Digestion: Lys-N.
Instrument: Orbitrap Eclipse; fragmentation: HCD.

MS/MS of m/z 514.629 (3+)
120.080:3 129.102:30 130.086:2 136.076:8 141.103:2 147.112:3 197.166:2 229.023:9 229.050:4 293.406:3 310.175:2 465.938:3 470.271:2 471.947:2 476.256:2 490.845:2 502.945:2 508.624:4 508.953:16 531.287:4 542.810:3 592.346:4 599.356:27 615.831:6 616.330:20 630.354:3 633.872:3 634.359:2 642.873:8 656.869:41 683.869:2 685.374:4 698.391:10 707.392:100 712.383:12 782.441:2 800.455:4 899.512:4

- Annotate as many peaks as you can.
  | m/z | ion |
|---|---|
| 470.271 | y8-NH3²⁺ |
| 508.624 | precursor-H2O³⁺ |
| 508.953 | precursor-NH3³⁺ |
| 531.287 | y4 |
| 542.810 | y9²⁺ |
| 599.356 | y10²⁺ |
| 630.354 | y5 |
| 656.869 | y11²⁺ |
| 698.391 | y12-H2O²⁺ |
| 707.392 | y12²⁺ |
| 782.441 | y7-H2O |
| 800.455 | y7 |

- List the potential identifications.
  KTDIQRGLVLRNE
How sure: secure, 99%
Other candidates: none

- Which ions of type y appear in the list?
  y4, y5, y7, y9, y10, y11 and y12.

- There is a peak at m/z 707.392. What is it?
  The peak at m/z 707.392 comes from y12²⁺, that is, the last 12 residues (TDIQRGLVLRNE), charge 2+.

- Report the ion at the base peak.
  The peak at m/z 707.392 comes from y12²⁺, that is, the last 12 residues (TDIQRGLVLRNE), charge 2+.